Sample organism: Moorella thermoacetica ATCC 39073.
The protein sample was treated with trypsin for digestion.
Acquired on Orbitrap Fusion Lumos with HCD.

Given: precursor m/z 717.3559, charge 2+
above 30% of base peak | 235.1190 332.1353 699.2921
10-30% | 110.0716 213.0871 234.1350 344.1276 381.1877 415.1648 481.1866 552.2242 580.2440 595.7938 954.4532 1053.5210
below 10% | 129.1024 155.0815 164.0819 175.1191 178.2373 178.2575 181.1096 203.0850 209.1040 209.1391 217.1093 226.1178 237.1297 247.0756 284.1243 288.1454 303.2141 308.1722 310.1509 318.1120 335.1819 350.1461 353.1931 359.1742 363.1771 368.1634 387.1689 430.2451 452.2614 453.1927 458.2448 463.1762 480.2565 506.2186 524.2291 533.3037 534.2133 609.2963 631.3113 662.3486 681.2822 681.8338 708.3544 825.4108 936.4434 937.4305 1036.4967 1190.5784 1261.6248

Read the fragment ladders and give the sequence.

Precursor neutral mass is 1432.697 Da (m/z 717.3559, charge state 2+).

In the y series, reading runs from the C-terminus and begins at water plus a proton (19.018):
y1 175.1191: +156.1013 = R
y2 303.2141: +128.0950 = K
y4 533.3037: +230.0896 = a gap that could be E + T, or M + V
y5 662.3486: +129.0449 = E
y6 825.4108: +163.0622 = Y
y7 954.4532: +129.0424 = E
y8 1053.5210: +99.0678 = V
y9 1190.5784: +137.0574 = H
y10 1261.6248: +71.0464 = A
MH+ exceeds the last y ion by 172.08, corresponding to a gap that could be A + T

Reading the b ions from the N-terminus, with a proton (1.007) as the start:
b 381.1877: +380.1804 = a gap, left open
b 480.2565: +99.0688 = V
b 609.2963: +129.0398 = E

So far the sequence reads [172.08]AHVEYE[230.0896]KR, with masses in place of the unread parts.

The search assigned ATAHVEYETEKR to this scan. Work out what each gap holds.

AT accounts for the 172.08 gap (calc. 172.085).
TE accounts for the 230.0896 gap (calc. 230.090).
Whole peptide: calculated 1432.695 Da, measured 1432.697.

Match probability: 99%
What each peak is: immonium H (110.0716), b2-H2O+ (155.0815), y1+ (175.1191), b3-H2O+ (226.1178), y2+ (303.2141), internal AHV (308.1722), internal TAH (310.1509), a4+ (353.1931), b4-H2O+ (363.1771), b4+ (381.1877), a5+ (452.2614), b5+ (480.2565), y4+ (533.3037), y9++ (595.7938), b6+ (609.2963), y10++ (631.3113), y5+ (662.3486), y11++ (681.8338), precursor-H2O++ (708.3544), y6+ (825.4108), y7-H2O+ (936.4434), y7-NH3+ (937.4305), y7+ (954.4532), y8-NH3+ (1036.4967), y8+ (1053.5210), y9+ (1190.5784), y10+ (1261.6248)